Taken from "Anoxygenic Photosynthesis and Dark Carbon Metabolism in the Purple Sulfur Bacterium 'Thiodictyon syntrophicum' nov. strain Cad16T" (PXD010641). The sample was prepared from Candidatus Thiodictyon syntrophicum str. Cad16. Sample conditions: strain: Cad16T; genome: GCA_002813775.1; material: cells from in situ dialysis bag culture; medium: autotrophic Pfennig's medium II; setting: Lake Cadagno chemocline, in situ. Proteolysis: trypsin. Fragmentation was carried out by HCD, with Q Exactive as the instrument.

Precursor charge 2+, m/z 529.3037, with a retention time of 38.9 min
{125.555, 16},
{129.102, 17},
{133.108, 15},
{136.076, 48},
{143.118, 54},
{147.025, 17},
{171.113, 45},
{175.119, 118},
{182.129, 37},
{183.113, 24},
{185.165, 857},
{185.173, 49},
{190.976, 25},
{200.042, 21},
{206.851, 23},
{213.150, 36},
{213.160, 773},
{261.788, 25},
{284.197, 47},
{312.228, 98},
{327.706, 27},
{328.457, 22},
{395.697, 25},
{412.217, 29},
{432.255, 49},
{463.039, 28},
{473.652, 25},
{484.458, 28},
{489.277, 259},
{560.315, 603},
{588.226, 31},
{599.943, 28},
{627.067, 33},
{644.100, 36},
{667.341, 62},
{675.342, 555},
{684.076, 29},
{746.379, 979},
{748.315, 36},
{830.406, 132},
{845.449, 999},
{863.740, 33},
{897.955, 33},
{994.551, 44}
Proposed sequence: VLVADAGGSLR, firm
Molecular formula: C45H80N14O15 | Mass error: +0.1 ppm | Intensity explained: 84% | From protein: 4-hydroxy-4-methyl-2-oxoglutarate aldolase (THSYN_01095, A0A2K8U2P8) | Protein positions: 60-70 | Stretches of unproven order: V1-L2, G8-L10
Peak assignments: y1 (175.119), y4 (432.255), y5 (489.277), y6 (560.315), y7 (675.342), y8 (746.379), y9 (845.449), b2 (213.160), b3 (312.228), a2 (185.165), int(VA-CO) (143.118), int(VA) (171.113), int(LVA) (284.197)